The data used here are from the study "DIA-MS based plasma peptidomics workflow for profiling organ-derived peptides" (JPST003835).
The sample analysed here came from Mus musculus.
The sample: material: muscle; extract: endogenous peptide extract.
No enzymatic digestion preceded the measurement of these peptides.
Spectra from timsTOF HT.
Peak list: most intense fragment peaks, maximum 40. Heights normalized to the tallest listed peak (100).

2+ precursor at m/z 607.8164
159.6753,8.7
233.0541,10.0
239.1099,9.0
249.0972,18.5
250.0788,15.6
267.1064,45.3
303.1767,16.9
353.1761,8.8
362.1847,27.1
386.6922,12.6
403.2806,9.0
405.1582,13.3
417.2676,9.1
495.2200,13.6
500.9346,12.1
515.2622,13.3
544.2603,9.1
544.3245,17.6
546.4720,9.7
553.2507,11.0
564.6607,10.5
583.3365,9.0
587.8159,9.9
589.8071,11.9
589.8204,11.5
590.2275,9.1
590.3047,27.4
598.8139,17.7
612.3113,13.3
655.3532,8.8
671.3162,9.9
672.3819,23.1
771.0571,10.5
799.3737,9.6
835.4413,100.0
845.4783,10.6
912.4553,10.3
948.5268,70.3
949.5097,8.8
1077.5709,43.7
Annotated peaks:
303.18  y2+
544.32  y4+
672.38  y5+
835.44  y6+
948.53  y7+
1077.57  y8+
267.11  b2+
671.32  b5+
799.37  b6+
912.46  b7+
655.35  y5-NH3+
249.10  b2-H2O+
362.18  b3-H2O+
239.11  a2+
598.81  p-H2O++
Peptide matches:
1. HELYQQLQR (99%)
PTMs: none
Molecular formula: C53H83N17O16
Monoisotopic mass: 1213.6204 Da
Error: -1.7 ppm
Matched intensity: 60%
Protein match: Plectin (Plec, Q9QXS1)
Location: 3138-3146
Taxon: Mus musculus
Measured neutral mass: 1213.618 Da